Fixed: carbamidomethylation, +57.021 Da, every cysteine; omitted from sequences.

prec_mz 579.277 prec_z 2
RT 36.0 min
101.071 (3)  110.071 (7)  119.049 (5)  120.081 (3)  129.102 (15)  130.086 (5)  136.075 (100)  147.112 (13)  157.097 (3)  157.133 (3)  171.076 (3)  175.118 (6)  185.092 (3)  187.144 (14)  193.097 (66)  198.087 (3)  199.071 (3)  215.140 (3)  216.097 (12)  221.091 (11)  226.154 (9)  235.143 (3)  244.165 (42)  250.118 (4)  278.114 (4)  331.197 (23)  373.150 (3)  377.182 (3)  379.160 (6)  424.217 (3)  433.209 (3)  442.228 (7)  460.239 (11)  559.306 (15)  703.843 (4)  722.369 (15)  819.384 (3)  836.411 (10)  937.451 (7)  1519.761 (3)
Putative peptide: GYTNYVESPK
Confidence: almost certain
Mods: none
Formula: C52H76N12O18
Intensity explained: 85%
Protein match: Sodium/glutamate symporter (HMPREF9195_01353, A0AA87NSY3)
Observed mass: 1156.539 Da
Explained peaks:
129.102 y1-18
130.086 y1-17
136.075 immonium Y
147.112 y1
157.097 int(SP-28)
185.092 int(SP)
193.097 a2
198.087 int(TN-18)
216.097 int(TN)
221.091 b2
226.154 y2-18
244.165 y2
250.118 int(NY-28)
278.114 int(NY)
331.197 y3
377.182 int(NYV)
379.160 int(YTN)
442.228 y4-18
460.239 y4
559.306 y5
722.369 y6
819.384 y7-17
836.411 y7
937.451 y8

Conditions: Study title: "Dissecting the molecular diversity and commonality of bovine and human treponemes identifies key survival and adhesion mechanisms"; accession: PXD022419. Sample details: material: cell pellet. Digestion enzyme: trypsin. These spectra were measured on Q Exactive.